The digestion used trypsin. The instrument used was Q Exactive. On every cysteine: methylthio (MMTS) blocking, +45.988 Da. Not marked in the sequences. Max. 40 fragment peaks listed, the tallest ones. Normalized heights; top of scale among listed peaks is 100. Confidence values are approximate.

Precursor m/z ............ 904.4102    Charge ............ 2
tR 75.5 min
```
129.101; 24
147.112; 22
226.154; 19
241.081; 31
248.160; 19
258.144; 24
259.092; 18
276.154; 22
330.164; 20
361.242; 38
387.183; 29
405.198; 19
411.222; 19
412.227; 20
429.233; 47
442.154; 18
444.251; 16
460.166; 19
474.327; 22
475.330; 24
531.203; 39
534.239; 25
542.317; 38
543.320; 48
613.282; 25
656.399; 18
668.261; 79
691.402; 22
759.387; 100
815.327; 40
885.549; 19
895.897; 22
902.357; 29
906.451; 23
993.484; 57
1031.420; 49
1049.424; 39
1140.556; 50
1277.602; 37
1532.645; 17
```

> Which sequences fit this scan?
- [+42.0106]-SESNAHFSFPKEEEK [near certain]

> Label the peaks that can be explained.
{"129.101": "y1-H2O", "147.112": "y1", "226.154": "internal-PK", "241.081": "b2-H2O", "258.144": "y2-H2O", "259.092": "b2", "276.154": "y2", "387.183": "y3-H2O", "405.198": "y3", "442.154": "b4-H2O", "460.166": "b4", "531.203": "b5", "534.239": "y4", "613.282": "internal-PKEEE", "668.261": "b6", "759.387": "y6", "815.327": "b7", "895.897": "p-NH3(2+)", "902.357": "b8", "906.451": "y7", "993.484": "y8", "1031.420": "b9-H2O", "1049.424": "b9", "1140.556": "y9", "1277.602": "y10", "1532.645": "b13"}

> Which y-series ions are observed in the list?
y1, y2, y3, y4, y6, y7, y8, y9 and y10.

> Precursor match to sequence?
We calculate m/z 904.4103, so the error is -0.1 ppm.